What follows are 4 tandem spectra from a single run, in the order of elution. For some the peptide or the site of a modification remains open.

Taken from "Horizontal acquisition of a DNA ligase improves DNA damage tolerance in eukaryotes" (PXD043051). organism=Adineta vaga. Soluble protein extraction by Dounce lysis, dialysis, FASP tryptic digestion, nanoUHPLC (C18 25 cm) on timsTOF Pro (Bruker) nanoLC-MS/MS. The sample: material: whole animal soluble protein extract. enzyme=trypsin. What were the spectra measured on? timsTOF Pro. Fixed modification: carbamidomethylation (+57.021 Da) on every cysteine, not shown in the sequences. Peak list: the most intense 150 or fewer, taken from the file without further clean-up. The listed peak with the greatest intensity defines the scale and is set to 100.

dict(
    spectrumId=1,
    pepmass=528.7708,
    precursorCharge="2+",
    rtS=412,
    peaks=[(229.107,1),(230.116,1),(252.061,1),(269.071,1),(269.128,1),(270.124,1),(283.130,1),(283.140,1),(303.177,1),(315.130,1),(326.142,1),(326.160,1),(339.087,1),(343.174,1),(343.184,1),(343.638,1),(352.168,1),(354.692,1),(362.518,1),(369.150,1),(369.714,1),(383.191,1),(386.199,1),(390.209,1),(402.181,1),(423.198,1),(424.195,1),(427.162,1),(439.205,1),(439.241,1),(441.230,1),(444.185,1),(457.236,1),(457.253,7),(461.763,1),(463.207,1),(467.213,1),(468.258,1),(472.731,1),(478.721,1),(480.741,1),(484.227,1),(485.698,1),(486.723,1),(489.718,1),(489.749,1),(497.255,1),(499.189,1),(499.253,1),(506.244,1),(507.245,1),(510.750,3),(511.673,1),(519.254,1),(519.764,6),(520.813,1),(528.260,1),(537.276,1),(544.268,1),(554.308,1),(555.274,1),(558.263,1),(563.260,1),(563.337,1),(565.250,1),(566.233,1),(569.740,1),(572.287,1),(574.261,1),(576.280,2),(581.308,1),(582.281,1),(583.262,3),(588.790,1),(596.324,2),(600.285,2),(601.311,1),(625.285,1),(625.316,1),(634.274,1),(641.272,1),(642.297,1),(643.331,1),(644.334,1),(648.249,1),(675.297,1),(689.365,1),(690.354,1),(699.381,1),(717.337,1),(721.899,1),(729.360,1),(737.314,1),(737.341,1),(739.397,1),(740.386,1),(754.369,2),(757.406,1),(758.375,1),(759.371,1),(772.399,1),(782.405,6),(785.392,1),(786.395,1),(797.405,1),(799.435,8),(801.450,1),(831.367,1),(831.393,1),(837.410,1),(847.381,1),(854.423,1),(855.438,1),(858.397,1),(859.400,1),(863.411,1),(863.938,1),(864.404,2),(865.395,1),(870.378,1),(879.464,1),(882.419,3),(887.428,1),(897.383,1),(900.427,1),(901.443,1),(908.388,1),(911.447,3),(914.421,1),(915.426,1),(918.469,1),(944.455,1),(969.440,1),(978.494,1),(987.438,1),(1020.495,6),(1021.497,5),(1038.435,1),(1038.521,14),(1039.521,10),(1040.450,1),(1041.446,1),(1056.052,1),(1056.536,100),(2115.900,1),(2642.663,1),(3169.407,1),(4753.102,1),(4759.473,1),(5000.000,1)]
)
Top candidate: QEWRPGQR
Confidence: very likely, 95%
Cleavages seen: 5 of 7
Ion assignments:
| m/z | ion |
|---|---|
| 230.12 | a2 |
| 283.14 | internal PGQ |
| 303.18 | y2 |
| 343.17 | y3-NH3 |
| 427.16 | b3-NH3 |
| 439.24 | y4-H2O |
| 444.19 | b3 |
| 457.25 | y4 |
| 519.76 | parent-H2O²⁺ |
| 582.28 | b4-H2O |
| 583.26 | b4-NH3 |
| 596.32 | y5-NH3 |
| 600.29 | b4 |
| 737.34 | b6-NH3 |
| 754.37 | b6 |
| 782.41 | y6-NH3 |
| 799.44 | y6 |
| 854.42 | a7 |
| 864.40 | b7-H2O |
| 865.40 | b7-NH3 |
| 882.42 | b7 |
| 911.45 | y7-NH3 |
| 1056.54 | parent |

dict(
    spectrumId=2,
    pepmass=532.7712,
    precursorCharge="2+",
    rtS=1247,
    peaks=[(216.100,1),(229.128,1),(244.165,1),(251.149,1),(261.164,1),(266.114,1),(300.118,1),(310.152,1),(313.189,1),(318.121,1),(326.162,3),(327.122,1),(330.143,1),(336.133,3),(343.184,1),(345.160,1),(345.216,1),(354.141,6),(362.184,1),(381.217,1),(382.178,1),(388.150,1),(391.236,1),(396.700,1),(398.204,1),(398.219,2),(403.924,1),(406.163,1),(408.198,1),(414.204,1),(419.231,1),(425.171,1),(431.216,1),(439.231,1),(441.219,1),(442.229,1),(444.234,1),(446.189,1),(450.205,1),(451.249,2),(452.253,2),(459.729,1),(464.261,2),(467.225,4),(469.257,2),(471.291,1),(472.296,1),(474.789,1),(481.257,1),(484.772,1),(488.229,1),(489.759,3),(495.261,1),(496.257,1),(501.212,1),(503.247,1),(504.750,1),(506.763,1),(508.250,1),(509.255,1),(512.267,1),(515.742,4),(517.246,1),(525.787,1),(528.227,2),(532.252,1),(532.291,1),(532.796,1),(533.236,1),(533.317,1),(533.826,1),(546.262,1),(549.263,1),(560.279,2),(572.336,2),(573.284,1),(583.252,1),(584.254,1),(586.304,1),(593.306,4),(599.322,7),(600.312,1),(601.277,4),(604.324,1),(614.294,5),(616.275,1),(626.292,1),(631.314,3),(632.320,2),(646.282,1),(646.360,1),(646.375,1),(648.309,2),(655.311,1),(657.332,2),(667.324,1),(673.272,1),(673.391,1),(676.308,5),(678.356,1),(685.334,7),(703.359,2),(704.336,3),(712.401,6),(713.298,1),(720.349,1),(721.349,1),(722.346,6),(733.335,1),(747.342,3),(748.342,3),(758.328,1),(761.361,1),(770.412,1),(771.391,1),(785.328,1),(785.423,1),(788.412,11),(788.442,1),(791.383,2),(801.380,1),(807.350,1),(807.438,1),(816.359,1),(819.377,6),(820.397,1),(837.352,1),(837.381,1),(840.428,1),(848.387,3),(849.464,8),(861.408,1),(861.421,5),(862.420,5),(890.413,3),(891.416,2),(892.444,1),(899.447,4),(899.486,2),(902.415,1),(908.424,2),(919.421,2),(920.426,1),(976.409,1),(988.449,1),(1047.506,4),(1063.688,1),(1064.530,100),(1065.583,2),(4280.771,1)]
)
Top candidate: WREEFAAR
Confidence: very likely, 90%
Cleavages seen: 5 of 7
Ion assignments:
| m/z | ion |
|---|---|
| 229.13 | y2-NH3 |
| 326.16 | b2-NH3 |
| 343.18 | b2 |
| 431.22 | y7-NH3²⁺ |
| 444.23 | a3 |
| 464.26 | y4 |
| 593.31 | y5 |
| 601.28 | b4 |
| 704.34 | y6-H2O |
| 722.35 | y6 |
| 791.38 | a6 |
| 819.38 | b6 |
| 861.42 | y7-NH3 |
| 862.42 | a7 |
| 890.41 | b7 |
| 891.42 | b7 isotope |
| 1064.53 | parent |

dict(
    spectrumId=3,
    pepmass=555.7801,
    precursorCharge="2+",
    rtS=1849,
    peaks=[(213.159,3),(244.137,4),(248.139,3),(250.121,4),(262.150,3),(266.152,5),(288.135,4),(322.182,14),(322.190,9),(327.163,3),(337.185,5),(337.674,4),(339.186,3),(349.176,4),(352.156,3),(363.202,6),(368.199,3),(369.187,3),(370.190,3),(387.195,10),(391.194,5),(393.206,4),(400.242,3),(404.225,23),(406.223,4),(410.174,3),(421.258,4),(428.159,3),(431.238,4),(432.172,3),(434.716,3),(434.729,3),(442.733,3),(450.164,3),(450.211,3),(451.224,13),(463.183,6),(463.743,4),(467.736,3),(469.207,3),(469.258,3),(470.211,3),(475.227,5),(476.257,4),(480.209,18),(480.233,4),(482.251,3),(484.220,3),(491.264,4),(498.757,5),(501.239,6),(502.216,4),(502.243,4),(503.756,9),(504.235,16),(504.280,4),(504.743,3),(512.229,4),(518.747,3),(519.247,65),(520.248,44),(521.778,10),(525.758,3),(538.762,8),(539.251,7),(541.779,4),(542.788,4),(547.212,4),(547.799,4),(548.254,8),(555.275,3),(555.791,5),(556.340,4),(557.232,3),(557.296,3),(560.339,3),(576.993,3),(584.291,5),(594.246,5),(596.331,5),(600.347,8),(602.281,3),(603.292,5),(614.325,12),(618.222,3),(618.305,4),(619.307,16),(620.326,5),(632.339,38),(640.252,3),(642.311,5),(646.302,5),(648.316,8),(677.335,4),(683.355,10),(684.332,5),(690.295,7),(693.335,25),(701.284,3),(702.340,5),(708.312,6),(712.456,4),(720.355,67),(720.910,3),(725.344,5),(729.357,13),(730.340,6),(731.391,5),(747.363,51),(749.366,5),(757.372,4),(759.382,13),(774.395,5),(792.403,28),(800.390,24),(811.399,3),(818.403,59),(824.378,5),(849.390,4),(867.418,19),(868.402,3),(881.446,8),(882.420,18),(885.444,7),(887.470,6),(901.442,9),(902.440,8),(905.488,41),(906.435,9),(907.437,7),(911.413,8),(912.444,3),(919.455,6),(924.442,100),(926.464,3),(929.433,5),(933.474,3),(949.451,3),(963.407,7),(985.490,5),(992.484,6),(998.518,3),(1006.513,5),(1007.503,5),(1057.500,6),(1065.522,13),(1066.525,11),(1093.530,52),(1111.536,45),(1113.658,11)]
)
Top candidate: SVGFTVEESR
Confidence: likely, 80%
Ion assignments:
| m/z | ion |
|---|---|
| 244.14 | y2-H2O |
| 262.15 | y2 |
| 363.20 | a4 |
| 391.19 | b4 |
| 502.22 | y4-H2O |
| 602.28 | y5-NH3 |
| 619.31 | y5 |
| 702.34 | b7-H2O |
| 720.36 | b7 |
| 849.39 | b8 |
| 867.42 | y7 |
| 906.44 | y8-H2O |
| 907.44 | y8-H2O isotope |
| 924.44 | y8 |

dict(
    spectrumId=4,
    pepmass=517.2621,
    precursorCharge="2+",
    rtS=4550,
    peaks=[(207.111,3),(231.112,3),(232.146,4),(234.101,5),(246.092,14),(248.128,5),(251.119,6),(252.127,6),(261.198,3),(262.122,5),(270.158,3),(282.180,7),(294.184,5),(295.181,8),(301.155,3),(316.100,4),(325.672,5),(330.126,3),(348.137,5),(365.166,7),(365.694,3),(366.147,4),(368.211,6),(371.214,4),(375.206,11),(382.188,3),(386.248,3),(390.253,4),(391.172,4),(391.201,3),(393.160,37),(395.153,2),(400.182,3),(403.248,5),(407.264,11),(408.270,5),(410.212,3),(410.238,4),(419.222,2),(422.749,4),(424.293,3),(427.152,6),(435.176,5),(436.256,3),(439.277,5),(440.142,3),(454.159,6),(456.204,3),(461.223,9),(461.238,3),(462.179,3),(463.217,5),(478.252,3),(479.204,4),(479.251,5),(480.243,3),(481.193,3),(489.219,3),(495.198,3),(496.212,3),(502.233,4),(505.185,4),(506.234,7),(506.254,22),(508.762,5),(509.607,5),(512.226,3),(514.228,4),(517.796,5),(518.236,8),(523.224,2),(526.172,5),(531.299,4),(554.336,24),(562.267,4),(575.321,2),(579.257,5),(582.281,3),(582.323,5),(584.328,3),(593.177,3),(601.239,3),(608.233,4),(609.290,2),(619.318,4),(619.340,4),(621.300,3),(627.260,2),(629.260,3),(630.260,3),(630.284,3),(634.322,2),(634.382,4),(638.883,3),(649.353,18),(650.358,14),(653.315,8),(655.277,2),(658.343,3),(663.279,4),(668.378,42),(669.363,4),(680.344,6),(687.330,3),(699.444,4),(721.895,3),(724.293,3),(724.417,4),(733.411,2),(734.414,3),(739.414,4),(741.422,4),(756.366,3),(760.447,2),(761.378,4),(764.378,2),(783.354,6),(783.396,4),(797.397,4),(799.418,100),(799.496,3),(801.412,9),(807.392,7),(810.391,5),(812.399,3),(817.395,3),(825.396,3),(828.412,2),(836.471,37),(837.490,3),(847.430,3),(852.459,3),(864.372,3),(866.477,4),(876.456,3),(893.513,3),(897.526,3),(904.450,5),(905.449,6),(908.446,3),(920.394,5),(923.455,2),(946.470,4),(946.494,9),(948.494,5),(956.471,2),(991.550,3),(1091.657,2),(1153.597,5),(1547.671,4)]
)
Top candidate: SFMNFIFK
Confidence: very likely, 95%
Cleavages seen: 6 of 7
Ion assignments:
| m/z | ion |
|---|---|
| 207.11 | a2 |
| 294.18 | y2 |
| 348.14 | b3-H2O |
| 366.15 | b3 |
| 375.21 | internal NFI |
| 393.16 | internal FMN |
| 407.26 | y3 |
| 408.27 | y3 isotope |
| 462.18 | b4-H2O |
| 554.34 | y4 |
| 627.26 | b5 |
| 668.38 | y5 |
| 799.42 | y6 |
| 946.49 | y7 |